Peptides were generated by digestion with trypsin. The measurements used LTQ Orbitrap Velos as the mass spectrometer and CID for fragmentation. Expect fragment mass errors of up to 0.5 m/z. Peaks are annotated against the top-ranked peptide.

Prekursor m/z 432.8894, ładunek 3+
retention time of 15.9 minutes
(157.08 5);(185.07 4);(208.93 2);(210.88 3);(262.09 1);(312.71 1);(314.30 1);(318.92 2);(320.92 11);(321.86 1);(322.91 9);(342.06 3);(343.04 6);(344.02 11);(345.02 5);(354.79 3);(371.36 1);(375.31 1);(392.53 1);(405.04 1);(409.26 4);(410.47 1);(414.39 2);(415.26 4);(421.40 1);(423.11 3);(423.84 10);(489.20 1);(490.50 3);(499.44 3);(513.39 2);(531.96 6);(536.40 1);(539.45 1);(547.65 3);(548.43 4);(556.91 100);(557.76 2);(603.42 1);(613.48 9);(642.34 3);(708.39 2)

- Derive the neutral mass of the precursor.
  Take the m/z, subtract 1.00728, multiply what remains by 3, and you get 1295.646 Da.

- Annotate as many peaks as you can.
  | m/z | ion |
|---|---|
| 513.39 | y5 |
| 642.34 | y6 +E |
| 499.44 | y9^2 +QQV |
| 556.91 | y10^2 +D |
| 613.48 | y11^2 +L |
| 185.07 | b2 +AL |
| 157.08 | a2 |

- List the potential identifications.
  ALDQQVEGTHAK [almost certain]